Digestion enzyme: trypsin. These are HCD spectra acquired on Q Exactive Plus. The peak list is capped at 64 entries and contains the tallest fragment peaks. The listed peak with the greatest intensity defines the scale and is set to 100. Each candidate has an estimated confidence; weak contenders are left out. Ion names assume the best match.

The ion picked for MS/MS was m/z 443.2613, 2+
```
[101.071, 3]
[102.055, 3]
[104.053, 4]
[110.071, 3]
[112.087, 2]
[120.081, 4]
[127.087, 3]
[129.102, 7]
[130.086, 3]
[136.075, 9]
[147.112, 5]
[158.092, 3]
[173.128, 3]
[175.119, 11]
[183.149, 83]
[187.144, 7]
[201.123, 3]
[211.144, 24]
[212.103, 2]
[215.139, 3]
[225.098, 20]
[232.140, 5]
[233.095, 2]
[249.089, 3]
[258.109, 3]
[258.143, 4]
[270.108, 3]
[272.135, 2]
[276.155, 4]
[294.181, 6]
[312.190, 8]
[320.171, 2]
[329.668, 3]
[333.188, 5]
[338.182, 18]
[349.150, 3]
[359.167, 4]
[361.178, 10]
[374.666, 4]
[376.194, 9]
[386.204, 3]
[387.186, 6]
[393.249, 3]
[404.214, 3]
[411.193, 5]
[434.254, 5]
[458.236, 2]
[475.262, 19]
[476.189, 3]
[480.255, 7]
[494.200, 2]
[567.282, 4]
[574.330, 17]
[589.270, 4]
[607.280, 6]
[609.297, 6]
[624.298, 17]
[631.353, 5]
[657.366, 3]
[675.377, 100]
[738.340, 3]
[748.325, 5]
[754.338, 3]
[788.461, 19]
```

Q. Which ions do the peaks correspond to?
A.
| m/z | ion |
|---|---|
| 175.119 | y1 |
| 376.194 | y3 |
| 475.262 | y4 |
| 574.330 | y5 |
| 675.377 | y6 |
| 788.461 | y7 |
| 211.144 | b2 |
| 312.190 | b3 |
| 158.092 | y1-NH3 |
| 272.135 | y2-NH3 |
| 359.167 | y3-NH3 |
| 458.236 | y4-NH3 |
| 657.366 | y6-H2O |
| 294.181 | b3-H2O |
| 393.249 | b4-H2O |
| 183.149 | a2 |
| 434.254 | p-H2O²⁺ |
| 173.128 | int TV-CO |
| 187.144 | int IT-CO |
| 201.123 | int TV |
| 215.139 | int IT |
| 112.087 | immonium R-NH3 |

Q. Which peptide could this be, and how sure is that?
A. PITVVSNR
Assignment confidence: confident

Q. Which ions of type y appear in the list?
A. y1, y3, y4, y5, y6 and y7.

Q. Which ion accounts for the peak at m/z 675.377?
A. Peak at m/z 675.377, assigned y6: the last 6 residues (TVVSNR), charge 1+.

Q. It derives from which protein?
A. Glyceraldehyde-3-phosphate dehydrogenase (AXG93_812s1060, A0A176VZ06), residues 163 to 170.

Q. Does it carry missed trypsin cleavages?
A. There are none.